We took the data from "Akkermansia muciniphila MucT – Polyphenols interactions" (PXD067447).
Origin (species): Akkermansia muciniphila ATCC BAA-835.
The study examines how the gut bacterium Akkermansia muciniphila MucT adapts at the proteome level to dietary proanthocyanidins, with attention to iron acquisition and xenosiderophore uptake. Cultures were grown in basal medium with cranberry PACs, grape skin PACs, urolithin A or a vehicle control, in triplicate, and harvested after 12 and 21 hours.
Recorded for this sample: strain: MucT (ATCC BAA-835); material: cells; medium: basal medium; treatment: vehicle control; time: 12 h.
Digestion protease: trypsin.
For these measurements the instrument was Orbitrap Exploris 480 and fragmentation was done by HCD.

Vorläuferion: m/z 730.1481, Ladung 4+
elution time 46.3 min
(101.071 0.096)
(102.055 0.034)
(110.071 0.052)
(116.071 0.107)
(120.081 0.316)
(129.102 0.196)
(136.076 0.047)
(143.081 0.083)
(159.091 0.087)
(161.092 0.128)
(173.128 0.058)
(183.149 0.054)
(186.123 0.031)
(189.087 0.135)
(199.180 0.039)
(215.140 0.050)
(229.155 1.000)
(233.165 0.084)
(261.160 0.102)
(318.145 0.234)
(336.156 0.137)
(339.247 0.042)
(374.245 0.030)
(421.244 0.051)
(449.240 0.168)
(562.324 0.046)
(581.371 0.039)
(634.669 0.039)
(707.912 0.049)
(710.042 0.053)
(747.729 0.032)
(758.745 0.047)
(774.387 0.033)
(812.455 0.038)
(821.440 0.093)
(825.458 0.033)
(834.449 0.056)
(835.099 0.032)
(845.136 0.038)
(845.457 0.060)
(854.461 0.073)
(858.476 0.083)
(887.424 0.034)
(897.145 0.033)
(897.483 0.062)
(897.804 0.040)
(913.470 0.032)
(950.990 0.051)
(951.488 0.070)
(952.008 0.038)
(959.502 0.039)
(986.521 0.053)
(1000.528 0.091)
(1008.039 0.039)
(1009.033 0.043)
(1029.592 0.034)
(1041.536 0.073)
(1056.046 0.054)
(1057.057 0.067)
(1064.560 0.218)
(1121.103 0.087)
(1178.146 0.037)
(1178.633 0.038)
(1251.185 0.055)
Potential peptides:
1. STFILPLKELGSSFQGKVFHMNVQPL (fairly confident, 90%)
Bond coverage: 8 of 25 | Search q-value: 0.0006 | Source protein: Beta-hexosaminidase Amuc_2136 (Amuc_2136, B2UPR7) | Location: 731-756 | Species: Akkermansia muciniphila | Precursor neutral mass: 2916.563 Da | Order not fixed by the main ion series: S1-T2, P6-E9, L10-N22, P25-L26
What each peak is:
101.071,imm. Q
102.055,imm. E
110.071,imm. H
120.081,imm. F
161.092,a2
186.123,internal GK
189.087,b2
229.155,y2
233.165,internal FI-28
261.160,internal FI
318.145,b3-18
336.156,b3
374.245,internal FIL
421.244,a4
449.240,b4
562.324,b5
581.371,internal PLKEL
821.440,b22(3+)
854.461,b23(3+)
897.145,b24(3+)
897.483,b24(3+) M+1
1029.592,b9
1064.560,y19-18(2+)
1121.103,y20-18(2+)
1178.633,y21(2+)